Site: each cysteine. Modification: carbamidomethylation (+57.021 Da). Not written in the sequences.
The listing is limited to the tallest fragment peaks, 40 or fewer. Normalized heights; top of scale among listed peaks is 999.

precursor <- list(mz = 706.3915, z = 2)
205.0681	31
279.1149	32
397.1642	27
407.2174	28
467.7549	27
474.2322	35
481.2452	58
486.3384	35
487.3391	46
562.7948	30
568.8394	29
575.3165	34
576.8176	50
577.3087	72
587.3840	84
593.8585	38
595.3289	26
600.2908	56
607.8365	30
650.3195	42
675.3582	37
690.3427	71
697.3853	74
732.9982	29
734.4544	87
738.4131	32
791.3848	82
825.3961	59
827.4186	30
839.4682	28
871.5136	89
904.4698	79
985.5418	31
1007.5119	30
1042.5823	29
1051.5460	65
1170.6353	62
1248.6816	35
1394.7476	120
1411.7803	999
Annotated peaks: 486.3384 [y4], 587.3840 [y5 +T], 734.4544 [y6 +F], 871.5136 [y7 +H], 1042.5823 [y9 +GN], 1170.6353 [y10 +Q], 825.3961 [b8], 562.7948 [b11^2 +TVV], 576.8176 [y10-H2O^2], 577.3087 [y10-NH3^2], 1007.5119 [b10-H2O], 697.3853 [prec-H2O^2], 1411.7803 [prec]
Hits:
1. GALQGNHFTVVLR	99%
Modified residues: none; Elemental formula: C63H102N20O17; Theoretical neutral mass: 1410.7732 Da; Precursor error: -3.4 ppm; Bonds covered: 7 of 12; Source protein: Pseudouridylate synthase 7 homolog (Pus7, Q91VU7); Residues: 337-349; Species: Mus musculus; Neutral mass: 1410.768 Da; Cleavage: one end was not made by the enzyme

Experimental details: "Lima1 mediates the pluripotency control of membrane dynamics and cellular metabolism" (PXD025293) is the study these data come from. The sample was taken from Mus musculus. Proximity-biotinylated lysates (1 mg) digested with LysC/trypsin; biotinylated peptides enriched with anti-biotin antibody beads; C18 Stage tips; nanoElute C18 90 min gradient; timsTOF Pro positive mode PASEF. The proteins underwent trypsin digestion. Analysis was carried out on timsTOF Pro. Where isotope peaks gave a fragment's charge, it was converted to its singly charged m/z.